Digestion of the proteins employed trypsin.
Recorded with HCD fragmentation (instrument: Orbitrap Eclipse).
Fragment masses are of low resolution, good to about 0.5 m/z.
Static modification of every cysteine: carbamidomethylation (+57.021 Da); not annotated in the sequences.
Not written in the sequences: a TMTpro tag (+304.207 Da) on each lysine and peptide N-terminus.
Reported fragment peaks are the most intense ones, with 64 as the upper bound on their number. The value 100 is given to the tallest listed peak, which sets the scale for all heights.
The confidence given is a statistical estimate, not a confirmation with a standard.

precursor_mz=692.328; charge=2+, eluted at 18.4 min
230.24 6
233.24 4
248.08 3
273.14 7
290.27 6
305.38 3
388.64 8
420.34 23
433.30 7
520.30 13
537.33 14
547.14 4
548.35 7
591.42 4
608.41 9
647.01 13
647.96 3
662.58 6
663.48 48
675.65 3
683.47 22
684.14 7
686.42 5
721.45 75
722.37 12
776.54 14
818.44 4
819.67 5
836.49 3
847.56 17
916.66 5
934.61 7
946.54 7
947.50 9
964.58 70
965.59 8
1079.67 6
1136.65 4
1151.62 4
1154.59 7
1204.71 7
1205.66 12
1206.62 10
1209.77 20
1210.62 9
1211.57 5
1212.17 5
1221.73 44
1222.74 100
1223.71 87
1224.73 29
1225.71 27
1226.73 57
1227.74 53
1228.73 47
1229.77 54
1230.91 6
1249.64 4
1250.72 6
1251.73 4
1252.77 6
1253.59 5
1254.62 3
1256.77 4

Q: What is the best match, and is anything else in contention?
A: DQDLASCDR
P(correct): 0.99

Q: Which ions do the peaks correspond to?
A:
721.45	y6
964.58	y8
663.48	b3
420.34	b1
683.47	prec-H2O^2
1209.77	b8
847.56	b5
537.33	y4
776.54	b4
520.30	y4-NH3 or a2
722.37	y6 13C
1210.62	b8 13C
608.41	y5
947.50	y8-NH3
965.59	y8 13C
946.54	y8-H2O
433.30	y3-NH3
934.61	b6
548.35	b2
273.14	y2-NH3
290.27	y2
916.66	b6-H2O
591.42	y5-NH3
818.44	y7-H2O
836.49	y7